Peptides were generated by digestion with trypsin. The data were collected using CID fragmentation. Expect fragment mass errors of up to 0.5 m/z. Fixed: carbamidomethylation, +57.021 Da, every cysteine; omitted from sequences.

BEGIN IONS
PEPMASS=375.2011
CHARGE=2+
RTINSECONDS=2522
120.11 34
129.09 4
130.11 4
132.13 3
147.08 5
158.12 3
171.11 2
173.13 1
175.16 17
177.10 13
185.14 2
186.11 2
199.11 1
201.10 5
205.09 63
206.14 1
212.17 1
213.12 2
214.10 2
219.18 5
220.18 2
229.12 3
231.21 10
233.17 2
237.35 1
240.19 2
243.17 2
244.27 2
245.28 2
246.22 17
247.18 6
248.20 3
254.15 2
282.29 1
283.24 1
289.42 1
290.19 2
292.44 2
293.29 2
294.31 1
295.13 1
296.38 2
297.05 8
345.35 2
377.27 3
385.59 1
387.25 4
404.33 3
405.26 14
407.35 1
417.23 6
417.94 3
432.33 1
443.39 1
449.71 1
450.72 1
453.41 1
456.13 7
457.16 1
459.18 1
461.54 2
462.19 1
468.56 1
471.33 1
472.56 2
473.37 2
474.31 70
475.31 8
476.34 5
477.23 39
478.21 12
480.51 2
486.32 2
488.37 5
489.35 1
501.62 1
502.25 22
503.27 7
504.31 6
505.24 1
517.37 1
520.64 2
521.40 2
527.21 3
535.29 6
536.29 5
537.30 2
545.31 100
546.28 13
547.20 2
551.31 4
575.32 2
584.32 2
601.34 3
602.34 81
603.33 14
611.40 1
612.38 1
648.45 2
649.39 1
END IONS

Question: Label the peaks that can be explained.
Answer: 175.16 is y1, 246.22 is y2, 345.35 is y3, 474.31 is y4, 545.31 is y5, 602.34 is y6, 205.09 is b2, 405.26 is b4, 504.31 is b5, 575.32 is b6, 158.12 is y1-NH3, 584.32 is y6-H2O, 387.25 is b4-H2O, 177.10 is a2, 475.31 is y4 isotope, 505.24 is b5 isotope, 546.28 is y5 isotope, 603.33 is y6 isotope

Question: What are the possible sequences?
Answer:
1. FGAEVAR (99%)

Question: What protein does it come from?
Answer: NADH-quinone oxidoreductase subunit B (nuoB, Q6MIR4, Bdellovibrio bacteriovorus), residues 73 to 79.